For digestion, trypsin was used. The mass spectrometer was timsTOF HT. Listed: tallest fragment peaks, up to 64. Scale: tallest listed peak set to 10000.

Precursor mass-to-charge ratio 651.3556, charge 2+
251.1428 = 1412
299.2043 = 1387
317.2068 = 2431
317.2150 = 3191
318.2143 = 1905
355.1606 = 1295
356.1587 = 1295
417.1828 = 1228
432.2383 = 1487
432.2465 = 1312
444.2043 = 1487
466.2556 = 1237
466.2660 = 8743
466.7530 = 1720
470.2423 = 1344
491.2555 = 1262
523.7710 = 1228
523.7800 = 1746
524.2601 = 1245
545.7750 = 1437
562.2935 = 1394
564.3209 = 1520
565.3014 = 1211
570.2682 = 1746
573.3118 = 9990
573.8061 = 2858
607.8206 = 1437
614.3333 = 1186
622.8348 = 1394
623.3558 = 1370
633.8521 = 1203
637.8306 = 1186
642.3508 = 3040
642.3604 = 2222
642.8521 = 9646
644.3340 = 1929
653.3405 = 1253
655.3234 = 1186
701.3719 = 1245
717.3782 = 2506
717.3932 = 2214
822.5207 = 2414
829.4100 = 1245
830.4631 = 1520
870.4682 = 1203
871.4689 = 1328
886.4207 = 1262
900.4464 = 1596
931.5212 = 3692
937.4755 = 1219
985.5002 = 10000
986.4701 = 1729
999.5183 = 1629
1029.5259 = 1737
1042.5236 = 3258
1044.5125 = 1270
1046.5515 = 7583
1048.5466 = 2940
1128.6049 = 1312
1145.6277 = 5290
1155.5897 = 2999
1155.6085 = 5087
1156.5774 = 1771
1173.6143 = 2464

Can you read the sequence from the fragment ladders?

The precursor m/z of 651.3556 at charge 2+ translates to a neutral mass of 1300.697 Da.

With water plus a proton (19.018) as the starting point, the y ladder from the C-terminus reads:
y 317.2150: +298.1972 = unidentified residues
y 432.2465: +115.0315 = D
y 717.3932: +285.1467 = a gap consistent with E + R, or V + W
y 830.4631: +113.0699 = L/I
y 931.5212: +101.0581 = T
y 1046.5515: +115.0303 = D
y 1145.6277: +99.0762 = V
Delta mass, final y ion to intact peptide (MH+): 156.08 = a gap consistent with G + V

Starting from a proton (1.007), the b series reads from the N-terminus:
b 870.4682: +869.4609 = unidentified residues
b 985.5002: +115.0320 = D
b 1042.5236: +57.0234 = G
b 1155.6085: +113.0849 = L/I
Last b ion to whole peptide (MH+, less water): 128.08 = K

These singly charged ions give only part of the sequence: <gap 156.08>VDTL<gap 285.1467>DGLK. L is written for L/I.

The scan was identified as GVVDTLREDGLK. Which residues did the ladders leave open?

156.08: GV, 156.090 by calculation
285.1467: RE, 285.144 by calculation
The peptide's calculated mass is 1300.699 Da.

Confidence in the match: high, 99%
Fragment ions: 317.2150 (y3), 432.2465 (y4), 717.3932 (y6), 830.4631 (y7), 931.5212 (y8), 466.2660 (y8(2+)), 1046.5515 (y9), 523.7800 (y9(2+)), 1145.6277 (y10), 573.3118 (y10(2+)), 622.8348 (y11(2+)), 870.4682 (b8), 985.5002 (b9), 1042.5236 (b10), 1155.6085 (b11), 1029.5259 (y9-NH3), 1128.6049 (y10-NH3), 614.3333 (y11-NH3(2+)), 642.3508 (parent-H2O(2+)), 642.8521 (parent-NH3(2+)), 871.4689 (b8 isotope)